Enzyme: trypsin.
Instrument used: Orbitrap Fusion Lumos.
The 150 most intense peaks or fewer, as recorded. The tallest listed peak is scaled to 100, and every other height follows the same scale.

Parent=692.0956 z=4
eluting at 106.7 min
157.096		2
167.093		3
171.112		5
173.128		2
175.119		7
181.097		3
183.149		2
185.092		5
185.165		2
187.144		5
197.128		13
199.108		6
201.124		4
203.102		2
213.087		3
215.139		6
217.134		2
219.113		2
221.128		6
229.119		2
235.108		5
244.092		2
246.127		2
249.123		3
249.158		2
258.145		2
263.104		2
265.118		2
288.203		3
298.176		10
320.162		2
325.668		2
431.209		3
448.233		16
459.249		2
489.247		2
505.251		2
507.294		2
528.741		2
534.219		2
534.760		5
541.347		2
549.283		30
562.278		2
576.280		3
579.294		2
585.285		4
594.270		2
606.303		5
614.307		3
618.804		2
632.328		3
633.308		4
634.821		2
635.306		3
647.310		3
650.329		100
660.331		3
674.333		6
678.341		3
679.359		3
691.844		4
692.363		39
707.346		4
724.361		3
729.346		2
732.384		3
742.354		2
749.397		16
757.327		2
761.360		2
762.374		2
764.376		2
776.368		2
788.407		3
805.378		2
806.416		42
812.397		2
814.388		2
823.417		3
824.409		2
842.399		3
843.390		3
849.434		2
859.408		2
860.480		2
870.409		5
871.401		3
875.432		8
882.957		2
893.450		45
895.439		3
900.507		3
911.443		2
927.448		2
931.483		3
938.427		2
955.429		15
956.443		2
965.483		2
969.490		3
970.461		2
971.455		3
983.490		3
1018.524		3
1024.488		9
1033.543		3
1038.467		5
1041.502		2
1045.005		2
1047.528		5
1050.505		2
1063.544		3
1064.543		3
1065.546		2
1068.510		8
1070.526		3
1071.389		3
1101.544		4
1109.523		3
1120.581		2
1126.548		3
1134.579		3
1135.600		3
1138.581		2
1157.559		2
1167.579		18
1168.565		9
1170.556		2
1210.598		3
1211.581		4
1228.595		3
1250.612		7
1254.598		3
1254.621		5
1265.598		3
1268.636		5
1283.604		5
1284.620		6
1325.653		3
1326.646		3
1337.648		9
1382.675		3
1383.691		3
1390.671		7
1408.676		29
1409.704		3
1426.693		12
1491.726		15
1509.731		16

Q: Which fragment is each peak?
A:
int GV: 157.096
int PT-CO: 171.112
a2: 173.128
y1: 175.119
int PT-H2O: 181.097
int TT-H2O: 185.092
int LT-CO: 187.144
int LT-H2O: 197.128
int PT: 199.108
b2: 201.124
int TT: 203.102
int LT: 215.139
int DL: 229.119
int GVT: 258.145
int TY: 265.118
y2: 288.203
y5^2: 325.668
y3-NH3: 431.209
y3: 448.233
int PTYGD: 534.219
y4: 549.283
y11-H2O^2: 618.804
y5-NH3: 633.308
y5: 650.329
y18^3: 678.341
y6: 749.397
y7-H2O: 788.407
y7: 806.416
y8-H2O: 875.432
y8: 893.450
y21-H2O^2: 1168.565
y11: 1254.621
b12: 1325.653
b12 M+1: 1326.646

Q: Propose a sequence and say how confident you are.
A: LSNPTYGDLNHLVSLTM[+15.9949]SGVTTC[+57.0215]LR (prob. 90%)

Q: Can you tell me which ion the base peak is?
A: Peak m/z 650.329 -> y5: the last 5 residues (TTCLR), charge 1+.

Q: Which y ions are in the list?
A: y1, y2, y3, y4, y5, y6, y7, y8, y11 and y18.

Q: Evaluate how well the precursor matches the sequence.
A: The m/z should be 692.0954 in theory, so the error is +0.3 ppm.

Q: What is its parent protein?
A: Tubulin beta chain (g.22401, A0A1B6ERD4, Cuerna arida), residues 223 to 247.